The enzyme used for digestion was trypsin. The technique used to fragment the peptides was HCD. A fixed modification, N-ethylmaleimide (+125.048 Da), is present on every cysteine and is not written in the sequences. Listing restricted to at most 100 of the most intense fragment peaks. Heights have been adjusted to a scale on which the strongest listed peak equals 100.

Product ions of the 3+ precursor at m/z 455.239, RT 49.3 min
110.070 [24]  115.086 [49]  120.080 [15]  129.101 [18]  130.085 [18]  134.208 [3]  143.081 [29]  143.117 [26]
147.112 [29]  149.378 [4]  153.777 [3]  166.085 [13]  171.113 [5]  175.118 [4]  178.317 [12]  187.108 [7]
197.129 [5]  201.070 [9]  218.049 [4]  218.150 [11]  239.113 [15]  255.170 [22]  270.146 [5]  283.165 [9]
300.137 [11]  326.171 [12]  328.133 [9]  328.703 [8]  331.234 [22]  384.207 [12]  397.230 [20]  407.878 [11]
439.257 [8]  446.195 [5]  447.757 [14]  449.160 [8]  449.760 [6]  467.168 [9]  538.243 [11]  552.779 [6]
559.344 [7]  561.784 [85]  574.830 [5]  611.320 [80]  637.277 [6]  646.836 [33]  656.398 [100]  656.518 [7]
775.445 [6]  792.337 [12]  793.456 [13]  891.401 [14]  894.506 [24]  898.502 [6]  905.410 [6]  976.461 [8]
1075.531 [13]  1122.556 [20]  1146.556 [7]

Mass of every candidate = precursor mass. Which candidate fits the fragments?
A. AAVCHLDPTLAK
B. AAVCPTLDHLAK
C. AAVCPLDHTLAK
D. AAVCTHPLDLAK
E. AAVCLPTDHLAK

(D)
How many b and y ions does each candidate match? 11 for A, 11 for B, 11 for C, 16 for D and 11 for E.

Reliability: 0.99
Ions assigned: 110.070 is Imm-H | 115.086 is a2 | 129.101 is y1-H2O | 130.085 is y1-NH3 | 143.081 is b2 | 143.117 is int AV-CO | 147.112 is y1 | 171.113 is int AV | 218.150 is y2 | 239.113 is int TH | 300.137 is int VC-CO | 326.171 is int PLD | 328.133 is int VC | 328.703 is y6++ | 331.234 is y3 | 397.230 is y7++ | 407.878 is y10+++ | 439.257 is int PLDL | 447.757 is y8++ | 449.160 is int CTH-H2O | 467.168 is int CTH | 552.779 is y9-H2O++ | 559.344 is y5 | 561.784 is y9++ | 611.320 is y10++ | 646.836 is y11++ | 656.398 is y6 | 775.445 is y7-H2O | 793.456 is y7 | 894.506 is y8 | 1122.556 is y9 | 1146.556 is b10